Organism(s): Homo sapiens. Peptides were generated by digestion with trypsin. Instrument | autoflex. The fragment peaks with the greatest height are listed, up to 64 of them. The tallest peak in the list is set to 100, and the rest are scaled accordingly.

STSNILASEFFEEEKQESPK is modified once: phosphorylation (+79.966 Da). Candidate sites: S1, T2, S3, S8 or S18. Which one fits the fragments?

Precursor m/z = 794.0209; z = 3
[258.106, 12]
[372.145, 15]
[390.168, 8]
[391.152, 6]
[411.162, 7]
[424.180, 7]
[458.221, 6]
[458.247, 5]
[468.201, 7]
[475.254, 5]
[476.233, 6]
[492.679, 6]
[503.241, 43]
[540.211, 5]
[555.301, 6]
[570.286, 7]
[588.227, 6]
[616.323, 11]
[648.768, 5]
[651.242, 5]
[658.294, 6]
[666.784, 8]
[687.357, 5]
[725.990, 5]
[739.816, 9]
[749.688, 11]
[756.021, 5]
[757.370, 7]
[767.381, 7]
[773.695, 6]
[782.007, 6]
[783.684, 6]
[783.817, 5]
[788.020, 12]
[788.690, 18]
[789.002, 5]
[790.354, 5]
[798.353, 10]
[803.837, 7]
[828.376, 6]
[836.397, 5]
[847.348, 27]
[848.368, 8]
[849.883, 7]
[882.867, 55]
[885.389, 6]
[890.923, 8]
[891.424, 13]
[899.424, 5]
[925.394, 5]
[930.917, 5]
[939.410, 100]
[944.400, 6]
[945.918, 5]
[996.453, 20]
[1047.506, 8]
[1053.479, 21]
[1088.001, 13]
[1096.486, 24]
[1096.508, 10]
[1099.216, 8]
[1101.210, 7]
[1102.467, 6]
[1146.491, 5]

The ion evidence from y(3) at 411.162, y(4) at 540.211 and y(12)^2 at 803.837 matches a modified S18 and not a modification on S8. Placement on S18 fits b(5) at 503.241, y(14)^2 at 882.867 and y(15)^2 at 939.410; placement on S3 does not. With the modification on S18 there is a fit to b(5) at 503.241, y(14)^2 at 882.867 and y(15)^2 at 939.410; with it on T2 there is not. S18 is the site: STSNILASEFFEEEKQES[Phospho]PK.

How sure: 0.99
Ion assignments:
411.162 → y(3) +S[Phospho]PK
540.211 → y(4) +E
925.394 → y(7) +EKQ
803.837 → y(12)^2
847.348 → y(13)^2 +S
882.867 → y(14)^2 +A
939.410 → y(15)^2 +L
1096.486 → y(18)^2 +SNI
390.168 → b(4)
503.241 → b(5) +I
616.323 → b(6) +L
687.357 → b(7) +A
570.286 → y(5)-H3PO4
651.242 → y(5)-NH3
798.353 → y(13)-H3PO4^2
1047.506 → y(18)-H3PO4^2
258.106 → b(3)-H2O
372.145 → b(4)-H2O
757.370 → b(8)-NH3
788.020 → parent-H2O^3